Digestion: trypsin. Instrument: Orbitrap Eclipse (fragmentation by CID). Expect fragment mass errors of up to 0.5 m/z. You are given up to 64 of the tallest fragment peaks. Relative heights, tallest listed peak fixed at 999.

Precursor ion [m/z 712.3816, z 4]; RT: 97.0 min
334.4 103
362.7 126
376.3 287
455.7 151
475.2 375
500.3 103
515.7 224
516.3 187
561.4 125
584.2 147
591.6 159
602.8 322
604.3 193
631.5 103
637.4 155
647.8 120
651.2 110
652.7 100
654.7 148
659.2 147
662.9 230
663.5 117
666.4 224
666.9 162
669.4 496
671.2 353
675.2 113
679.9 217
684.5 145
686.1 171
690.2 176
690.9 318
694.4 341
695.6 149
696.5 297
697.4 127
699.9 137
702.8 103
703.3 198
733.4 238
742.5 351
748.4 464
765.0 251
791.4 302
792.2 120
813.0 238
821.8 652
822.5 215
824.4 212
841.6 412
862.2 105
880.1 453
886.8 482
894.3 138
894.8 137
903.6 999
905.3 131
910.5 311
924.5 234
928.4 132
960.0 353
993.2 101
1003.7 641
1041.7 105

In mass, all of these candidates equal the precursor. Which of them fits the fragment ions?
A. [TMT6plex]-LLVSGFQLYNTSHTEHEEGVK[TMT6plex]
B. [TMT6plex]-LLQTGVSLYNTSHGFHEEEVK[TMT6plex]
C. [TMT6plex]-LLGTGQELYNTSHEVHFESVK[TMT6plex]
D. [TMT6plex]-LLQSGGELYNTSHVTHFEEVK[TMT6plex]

Candidate B.

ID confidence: 99%
What each peak is: 376.3 = y1+, 475.2 = y2+, 604.3 = y3+, 733.4 = y4+, 500.3 = y6++, 765.0 = y11++, 821.8 = y12++, 903.6 = y13++, 960.0 = y14++, 1003.7 = y15++, 669.4 = y15+++, 742.5 = b5+, 841.6 = b6+, 1041.7 = b8+, 924.5 = b15++, 993.2 = b16++, 748.4 = b18+++, 791.4 = b19+++, 910.5 = b7-H2O+